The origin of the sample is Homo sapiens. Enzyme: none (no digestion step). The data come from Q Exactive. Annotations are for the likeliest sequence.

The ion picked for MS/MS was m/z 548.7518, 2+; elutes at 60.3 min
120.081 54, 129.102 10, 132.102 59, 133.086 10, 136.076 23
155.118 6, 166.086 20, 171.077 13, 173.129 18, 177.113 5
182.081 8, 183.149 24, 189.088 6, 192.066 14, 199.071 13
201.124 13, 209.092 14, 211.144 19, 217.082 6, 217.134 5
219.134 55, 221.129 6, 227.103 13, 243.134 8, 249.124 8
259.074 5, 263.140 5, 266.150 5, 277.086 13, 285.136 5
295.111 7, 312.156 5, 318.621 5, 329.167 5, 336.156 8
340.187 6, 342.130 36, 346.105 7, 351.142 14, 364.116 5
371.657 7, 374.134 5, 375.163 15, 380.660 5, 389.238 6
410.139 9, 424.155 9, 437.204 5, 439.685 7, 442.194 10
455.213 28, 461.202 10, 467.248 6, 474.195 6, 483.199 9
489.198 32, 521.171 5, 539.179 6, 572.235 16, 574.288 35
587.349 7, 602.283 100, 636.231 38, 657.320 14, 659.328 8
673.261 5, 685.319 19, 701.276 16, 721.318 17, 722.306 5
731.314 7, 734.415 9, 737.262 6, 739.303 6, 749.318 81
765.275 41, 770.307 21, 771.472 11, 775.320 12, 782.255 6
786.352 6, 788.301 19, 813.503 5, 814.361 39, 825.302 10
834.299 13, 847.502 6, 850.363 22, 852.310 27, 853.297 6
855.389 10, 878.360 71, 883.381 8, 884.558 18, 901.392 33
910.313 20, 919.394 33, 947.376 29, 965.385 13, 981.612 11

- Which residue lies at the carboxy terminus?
  Leucine or isoleucine, symbol L/I.

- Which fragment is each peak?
  y1 = 132.102 | y2 = 219.134 | b2 = 211.144 | b3 = 340.187 | b4 = 455.213 | b5 = 602.283 | b6 = 749.318 | b7 = 878.360 | b8 = 965.385 | y2-H2O = 201.124 | y6-H2O = 739.303 | b4-H2O = 437.204 | b6-CH4SO = 685.319 | b6-H2O = 731.314 | b7-CH4SO = 814.361 | b8-CH4SO = 901.392 | b8-H2O = 947.376 | a2 = 183.149 | a5 = 574.288 | a6 = 721.318 | a7 = 850.363 | int(PED) = 342.130 | int(M(+15.99)ES-H2O) = 346.105 | int(M(+15.99)ES) = 364.116 | int(DFM(+15.99)) = 410.139 | int(FM(+15.99)E) = 424.155 | int(PEDF) = 489.198 | int(EDFM(+15.99)) = 539.179 | int(PEDFM(+15.99)) = 636.231 | int(PEDFM(+15.99)E) = 765.275 | F immonium = 120.081

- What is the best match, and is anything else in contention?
  #1 LPEDFM(+15.99)ESL [highly likely]

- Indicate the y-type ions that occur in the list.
  y1 and y2.